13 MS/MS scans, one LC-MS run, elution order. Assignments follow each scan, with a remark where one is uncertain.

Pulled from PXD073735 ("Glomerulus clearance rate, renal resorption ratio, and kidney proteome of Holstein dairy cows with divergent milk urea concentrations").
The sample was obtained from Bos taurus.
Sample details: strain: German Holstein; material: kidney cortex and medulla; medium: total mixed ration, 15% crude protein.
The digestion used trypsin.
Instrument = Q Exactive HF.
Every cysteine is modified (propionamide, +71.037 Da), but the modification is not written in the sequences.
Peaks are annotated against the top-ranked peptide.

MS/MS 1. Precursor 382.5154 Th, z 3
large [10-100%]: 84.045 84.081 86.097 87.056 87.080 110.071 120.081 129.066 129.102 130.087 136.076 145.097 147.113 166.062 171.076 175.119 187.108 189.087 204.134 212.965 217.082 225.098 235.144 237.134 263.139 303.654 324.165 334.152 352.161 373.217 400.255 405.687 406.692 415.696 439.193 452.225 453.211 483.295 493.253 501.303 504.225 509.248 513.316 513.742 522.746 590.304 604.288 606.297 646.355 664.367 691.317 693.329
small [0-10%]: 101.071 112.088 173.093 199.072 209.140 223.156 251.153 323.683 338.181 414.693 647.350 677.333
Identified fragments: none
Peptide: no confident match

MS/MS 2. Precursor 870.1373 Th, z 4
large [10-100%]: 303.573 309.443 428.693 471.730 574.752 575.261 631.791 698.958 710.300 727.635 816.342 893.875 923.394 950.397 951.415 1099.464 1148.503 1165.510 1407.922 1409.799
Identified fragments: 574.752 (y12(2+)); 710.300 (b21(3+)); 816.342 (b16(2+)); 950.397 (b19(2+)); 1099.464 (b22-18(2+)); 1148.503 (y12)
Peptide: SPSESREDEKGDAAGDPGNQTSIPEDAEASGGSTK picked at isotope +1
Confidence in the match: 55%

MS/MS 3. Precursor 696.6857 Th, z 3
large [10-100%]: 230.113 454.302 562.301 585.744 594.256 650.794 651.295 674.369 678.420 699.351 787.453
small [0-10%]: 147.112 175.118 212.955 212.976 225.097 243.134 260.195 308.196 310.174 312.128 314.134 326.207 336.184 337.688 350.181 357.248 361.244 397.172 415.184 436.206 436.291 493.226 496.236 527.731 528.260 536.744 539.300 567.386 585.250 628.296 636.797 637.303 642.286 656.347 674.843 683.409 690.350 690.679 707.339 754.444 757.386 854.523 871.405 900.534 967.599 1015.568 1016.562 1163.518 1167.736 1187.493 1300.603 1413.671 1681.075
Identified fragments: 147.112 (y1); 260.195 (y2); 314.134 (PTD internal); 337.688 (y6(2+)); 350.181 (b5(2+)); 361.244 (y3); 415.184 (PTDT internal); 436.206 (b7(2+)); 493.226 (b8(2+)); 527.731 (b9-18(2+)); 536.744 (b9(2+)); 562.301 (b4); 585.250 (b10-18(2+)); 585.744 (b10-17(2+)); 594.256 (b10(2+)); 642.286 (b11-17(2+)); 650.794 (b11(2+)); 651.295 (b11(2+) 13C); 674.369 (y6); 690.350 (parent-18(3+)); 690.679 (parent-17(3+)); 699.351 (b5); 707.339 (b12(2+)); 787.453 (y7); 871.405 (b7); 900.534 (y8); 1015.568 (y9); 1187.493 (b10); 1300.603 (b11); 1413.671 (b12)
Peptide: REYLHGDNSDIIPTDTIK picked at isotope +1
Confidence in the match: 99%
Modifications: none; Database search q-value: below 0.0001; Protein's organism: Bos taurus

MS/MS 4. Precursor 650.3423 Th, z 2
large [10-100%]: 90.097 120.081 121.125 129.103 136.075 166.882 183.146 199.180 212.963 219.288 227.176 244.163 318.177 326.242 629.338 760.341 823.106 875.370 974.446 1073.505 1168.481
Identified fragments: 199.180 (a2); 227.176 (b2); 318.177 (y2); 326.242 (b3); 760.341 (y6); 875.370 (y7); 974.446 (y8); 1073.505 (y9)
Peptide: LLVVDPETDE[+14.0157]R
Confidence in the match: 85%
Modifications: methylation on E10; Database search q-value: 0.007; Protein's organism: Bos taurus

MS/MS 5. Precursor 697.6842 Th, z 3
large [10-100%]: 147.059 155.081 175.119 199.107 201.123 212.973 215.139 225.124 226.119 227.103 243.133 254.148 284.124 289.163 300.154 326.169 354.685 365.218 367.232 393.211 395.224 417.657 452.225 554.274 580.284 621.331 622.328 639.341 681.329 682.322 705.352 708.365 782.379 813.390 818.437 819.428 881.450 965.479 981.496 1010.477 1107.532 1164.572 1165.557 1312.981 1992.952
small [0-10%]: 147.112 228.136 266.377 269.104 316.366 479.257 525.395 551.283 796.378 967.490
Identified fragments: 155.081 (GP internal); 175.119 (y1); 199.107 (PE-28 internal); 201.123 (LS internal); 226.119 (b2); 227.103 (PE internal); 284.124 (GPE internal); 289.163 (y3); 326.169 (PEV internal); 393.211 (b4-17); 452.225 (y4); 479.257 (b5-18); 551.283 (b6-17); 554.274 (y10(2+)); 580.284 (y5); 621.331 (b7-18); 622.328 (b7-17); 639.341 (b7); 681.329 (y6); 782.379 (y7); 796.378 (b8-17); 813.390 (b8); 881.450 (y8); 965.479 (b10-18); 981.496 (y19(2+)); 1010.477 (y9); 1107.532 (y10); 1164.572 (y11)
Peptide: QPALSAACLGPEVTTQYGGR picked at isotope +1
Confidence in the match: 99%
Modifications: only the fixed ones; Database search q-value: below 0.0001; Protein's organism: Bos taurus

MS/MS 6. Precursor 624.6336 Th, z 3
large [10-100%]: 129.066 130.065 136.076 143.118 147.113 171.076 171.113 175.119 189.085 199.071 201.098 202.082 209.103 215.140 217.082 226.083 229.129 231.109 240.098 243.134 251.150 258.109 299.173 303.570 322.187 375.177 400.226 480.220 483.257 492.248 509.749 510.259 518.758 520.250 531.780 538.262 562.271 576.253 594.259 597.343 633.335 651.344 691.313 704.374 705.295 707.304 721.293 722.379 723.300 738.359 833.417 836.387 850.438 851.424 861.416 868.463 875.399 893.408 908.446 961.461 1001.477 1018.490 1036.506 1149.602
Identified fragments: 143.118 (GL-28 internal); 171.113 (GL internal); 175.119 (y1); 189.085 (a2); 199.071 (b2-18); 202.082 (NS internal); 209.103 (AH internal); 215.140 (LE-28 internal); 217.082 (b2); 240.098 (EQ-18 internal); 243.134 (LE internal); 251.150 (HL internal); 258.109 (EQ internal); 299.173 (QGL internal); 322.187 (LAH internal); 375.177 (y2-18); 480.220 (y3); 509.749 (b10-18(2+)); 518.758 (b10(2+)); 520.250 (b5-18); 538.262 (b5); 576.253 (y4-18); 594.259 (y4); 633.335 (b6-18); 651.344 (b6); 704.374 (b7-18); 705.295 (y5-18); 722.379 (b7); 723.300 (y5); 833.417 (b8-18); 836.387 (y6); 851.424 (b8); 875.399 (y7-18); 893.408 (y7); 961.461 (b9-18); 1018.490 (b10-18); 1036.506 (b10); 1149.602 (b11)
Peptide: ESLAHLAEQGLENSW[+31.9898]R
Confidence in the match: 90%
Modifications: dioxidation on W15; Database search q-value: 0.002; Protein's organism: Bos taurus

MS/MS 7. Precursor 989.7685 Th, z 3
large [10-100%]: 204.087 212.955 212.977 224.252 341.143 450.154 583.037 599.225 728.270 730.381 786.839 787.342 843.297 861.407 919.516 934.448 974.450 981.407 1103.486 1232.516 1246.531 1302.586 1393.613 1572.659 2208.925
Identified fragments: 341.143 (PNE internal); 599.225 (PNEEE internal); 728.270 (PNEEEE internal); 730.381 (y7); 786.839 (y14(2+)); 787.342 (y14(2+) 13C); 974.450 (y9); 1103.486 (y10); 1232.516 (y11); 1246.531 (b12); 1393.613 (b13); 1572.659 (y14)
Peptide: EGDASKDSLDDLFPNEEEEDPSNGLSR picked at isotope +2
Confidence in the match: 60%

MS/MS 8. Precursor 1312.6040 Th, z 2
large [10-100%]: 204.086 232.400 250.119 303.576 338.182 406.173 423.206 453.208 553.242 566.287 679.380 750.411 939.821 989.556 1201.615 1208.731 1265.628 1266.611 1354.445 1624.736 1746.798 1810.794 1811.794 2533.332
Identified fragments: 250.119 (a2); 338.182 (y2); 406.173 (b3); 453.208 (y3); 553.242 (b4); 566.287 (y4); 679.380 (y5); 750.411 (y6); 1201.615 (y11-64); 1265.628 (y11); 1624.736 (y14); 1746.798 (y16-64); 1810.794 (y16); 1811.794 (y16 13C)
Peptide: NYQFFIGENMNPDGM[+15.9949]VALLDYR picked at isotope +1
Confidence in the match: 85%
Modifications: oxidation on M15; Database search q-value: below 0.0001; Protein's organism: Bos taurus

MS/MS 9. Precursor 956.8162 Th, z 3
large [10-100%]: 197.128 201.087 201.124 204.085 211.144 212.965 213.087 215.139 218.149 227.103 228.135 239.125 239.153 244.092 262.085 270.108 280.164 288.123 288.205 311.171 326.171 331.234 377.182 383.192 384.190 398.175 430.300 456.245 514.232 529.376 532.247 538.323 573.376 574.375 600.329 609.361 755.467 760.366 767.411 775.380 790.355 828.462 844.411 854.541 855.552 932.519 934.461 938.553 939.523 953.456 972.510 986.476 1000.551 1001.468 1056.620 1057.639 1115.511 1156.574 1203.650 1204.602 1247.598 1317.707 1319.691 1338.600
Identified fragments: 201.087 (b2); 201.124 (y2-17); 218.149 (y2); 244.092 (GAD internal); 270.108 (b3-18); 288.123 (b3); 326.171 (VPE internal); 331.234 (y3); 377.182 (FQT internal); 383.192 (b4-18); 430.300 (y4); 514.232 (b5-18); 529.376 (y5); 532.247 (b5); 538.323 (PEVVL internal); 609.361 (PEVVLA internal); 755.467 (y7); 790.355 (b7-17); 854.541 (y8); 855.552 (y8 13C); 938.553 (y9-17); 1056.620 (y10); 1203.650 (y11); 1317.707 (y12)
Peptide: AESIMFQTWGADVINM[+15.9949]TTVPEVVLAK picked at isotope +2
Confidence in the match: 85%
Modifications: oxidation on M16; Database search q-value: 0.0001; Protein's organism: Bos taurus

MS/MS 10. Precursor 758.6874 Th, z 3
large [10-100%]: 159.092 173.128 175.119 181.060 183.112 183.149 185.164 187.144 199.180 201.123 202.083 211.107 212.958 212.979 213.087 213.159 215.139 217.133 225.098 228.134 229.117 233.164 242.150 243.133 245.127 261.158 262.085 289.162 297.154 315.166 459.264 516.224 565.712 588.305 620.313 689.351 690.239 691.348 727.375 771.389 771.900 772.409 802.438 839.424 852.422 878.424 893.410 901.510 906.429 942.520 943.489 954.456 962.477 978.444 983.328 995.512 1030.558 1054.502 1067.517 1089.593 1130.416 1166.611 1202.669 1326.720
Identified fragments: 175.119 (y1); 289.162 (y2); 459.264 (y4); 588.305 (y5); 689.351 (y6); 690.239 (b6-17); 802.438 (y7); 901.510 (y8); 978.444 (y16-17(2+)); 983.328 (b8); 1030.558 (y9); 1130.416 (b9)
Peptide: QGDENYM[+15.9949]EFLEVLTEGLNR picked at isotope +1
Confidence in the match: 99%
Modifications: oxidation on M7; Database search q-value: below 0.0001; Protein's organism: Bos taurus

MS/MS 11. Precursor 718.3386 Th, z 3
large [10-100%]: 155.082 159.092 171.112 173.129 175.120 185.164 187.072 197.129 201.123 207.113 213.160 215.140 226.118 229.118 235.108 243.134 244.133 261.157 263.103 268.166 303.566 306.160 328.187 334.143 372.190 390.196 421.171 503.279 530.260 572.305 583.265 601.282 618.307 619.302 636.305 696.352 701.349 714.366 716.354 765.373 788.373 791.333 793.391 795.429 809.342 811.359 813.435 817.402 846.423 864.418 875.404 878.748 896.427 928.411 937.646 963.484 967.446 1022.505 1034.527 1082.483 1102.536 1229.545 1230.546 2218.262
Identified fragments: 207.113 (a2); 235.108 (b2); 244.133 (y2-17); 261.157 (y2); 268.166 (PGI internal); 372.190 (y3-18); 390.196 (y3); 421.171 (b4); 503.279 (y4); 530.260 (PGIFD internal); 601.282 (y5-17); 618.307 (y5); 765.373 (y6); 791.333 (b8-18); 809.342 (b8); 896.427 (y7); 967.446 (y8); 1082.483 (y9); 1229.545 (y10); 1230.546 (y10 13C)
Peptide: YAGESFPGIFDAMFDIENK picked at isotope +2
Confidence in the match: 90%
Modifications: none; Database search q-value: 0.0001; Protein's organism: Bos taurus

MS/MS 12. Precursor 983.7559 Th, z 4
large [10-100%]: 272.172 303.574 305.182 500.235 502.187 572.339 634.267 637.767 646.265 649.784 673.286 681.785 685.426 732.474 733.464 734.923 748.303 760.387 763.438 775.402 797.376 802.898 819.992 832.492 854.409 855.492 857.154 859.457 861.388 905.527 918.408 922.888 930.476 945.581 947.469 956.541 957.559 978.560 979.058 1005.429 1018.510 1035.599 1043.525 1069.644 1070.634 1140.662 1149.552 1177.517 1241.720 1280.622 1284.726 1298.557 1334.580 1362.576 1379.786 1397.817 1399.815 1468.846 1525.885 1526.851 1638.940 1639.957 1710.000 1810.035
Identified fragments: 500.235 (PTTEA internal); 634.267 (b6); 637.767 (b14-17(2+)); 646.265 (b14(2+)); 673.286 (b15-17(2+)); 681.785 (b15(2+)); 732.474 (y6); 734.923 (y14(2+)); 748.303 (b8); 763.438 (y15(2+)); 819.992 (y16(2+)); 854.409 (b10-64); 855.492 (y17(2+)); 861.388 (b9); 918.408 (b10); 922.888 (b20-17(2+)); 956.541 (y8); 978.560 (y19(2+)); 979.058 (y19(2+) 13C); 1005.429 (b11); 1069.644 (y9); 1070.634 (y21(2+)); 1140.662 (y10); 1241.720 (y11); 1284.726 (y25(2+)); 1334.580 (a15); 1362.576 (b15); 1379.786 (y13-18); 1397.817 (y13); 1468.846 (y14); 1525.885 (y15); 1638.940 (y16); 1639.957 (y16 13C); 1710.000 (y17)
Peptide: RM[+15.9949]DGASGGLGSGDNAPTTEALFVALGAGVTALSHPLLYVK picked at isotope +2
Confidence in the match: 90%
Modifications: oxidation on M2; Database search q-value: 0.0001; Protein's organism: Bos taurus

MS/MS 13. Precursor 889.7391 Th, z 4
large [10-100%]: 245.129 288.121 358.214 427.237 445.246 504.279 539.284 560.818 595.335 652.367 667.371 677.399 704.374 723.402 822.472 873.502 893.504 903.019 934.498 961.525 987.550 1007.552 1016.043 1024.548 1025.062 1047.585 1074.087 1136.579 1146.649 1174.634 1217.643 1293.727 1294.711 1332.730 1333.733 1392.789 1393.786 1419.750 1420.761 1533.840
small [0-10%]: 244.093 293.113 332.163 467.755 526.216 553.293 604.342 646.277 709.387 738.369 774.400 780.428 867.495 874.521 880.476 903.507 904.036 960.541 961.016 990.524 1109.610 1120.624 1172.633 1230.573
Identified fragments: 244.093 (EN internal); 288.121 (SEA internal); 467.755 (y7(2+)); 539.284 (PENVV internal); 553.293 (b5); 652.367 (b6); 723.402 (b7); 822.472 (b8); 867.495 (y14(2+)); 893.504 (b9); 903.019 (y15(2+)); 934.498 (y7); 960.541 (y16(2+)); 990.524 (b10-17); 1007.552 (b10); 1016.043 (y17-17(2+)); 1024.548 (y17(2+)); 1047.585 (y8); 1074.087 (y18(2+)); 1109.610 (y19(2+)); 1120.624 (b11); 1146.649 (y9); 1217.643 (y21(2+)); 1293.727 (y10); 1392.789 (y11); 1393.786 (y11 13C)
Peptide: LPENVVAVANLSEAVQDADLLVFVIPHQFIHR picked at isotope +2
Confidence in the match: 95%
Modifications: none; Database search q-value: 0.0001